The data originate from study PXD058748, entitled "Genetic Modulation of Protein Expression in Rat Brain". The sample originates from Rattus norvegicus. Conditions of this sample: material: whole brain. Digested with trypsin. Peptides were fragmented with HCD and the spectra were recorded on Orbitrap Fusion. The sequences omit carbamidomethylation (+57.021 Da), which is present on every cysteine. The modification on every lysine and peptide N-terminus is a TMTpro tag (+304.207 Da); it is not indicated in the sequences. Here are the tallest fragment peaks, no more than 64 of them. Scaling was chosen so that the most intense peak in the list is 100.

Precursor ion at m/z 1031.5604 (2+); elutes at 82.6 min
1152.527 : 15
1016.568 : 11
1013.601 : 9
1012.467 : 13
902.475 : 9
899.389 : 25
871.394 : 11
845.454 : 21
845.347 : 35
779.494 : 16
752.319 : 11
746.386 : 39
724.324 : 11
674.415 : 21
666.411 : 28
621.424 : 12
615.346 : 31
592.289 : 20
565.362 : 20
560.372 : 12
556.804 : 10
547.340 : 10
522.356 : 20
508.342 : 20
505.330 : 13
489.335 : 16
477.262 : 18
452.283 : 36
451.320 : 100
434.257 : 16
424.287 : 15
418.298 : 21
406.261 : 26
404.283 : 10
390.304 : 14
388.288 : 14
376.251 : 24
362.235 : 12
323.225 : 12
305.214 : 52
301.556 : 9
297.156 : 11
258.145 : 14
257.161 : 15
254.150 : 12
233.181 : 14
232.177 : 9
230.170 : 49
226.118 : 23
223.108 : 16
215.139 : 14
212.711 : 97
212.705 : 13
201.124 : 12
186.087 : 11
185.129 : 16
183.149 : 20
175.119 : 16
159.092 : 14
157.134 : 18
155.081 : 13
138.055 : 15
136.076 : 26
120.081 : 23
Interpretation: GDDCFLGTLLTGGK (0.99)
Mods: only the fixed ones; Calculated monoisotopic mass: 2061.1062 Da; Mass error: +0.0 ppm; Matched intensity: 30%; Protein: Dynein axonemal assembly factor 9 (Dnaaf9, A0ABK0LQG3); Species: Rattus norvegicus
Matched peaks: 120.081 (imm(F)) | 305.214 (tag ion) | 362.235 (b1) | 451.320 (y1) | 477.262 (b2) | 508.342 (y2) | 565.362 (y3) | 592.289 (b3) | 666.411 (y4) | 724.324 (a4) | 752.319 (b4) | 779.494 (y5) | 871.394 (a5) | 899.389 (b5) | 1012.467 (b6) | 1152.527 (b8-H2O)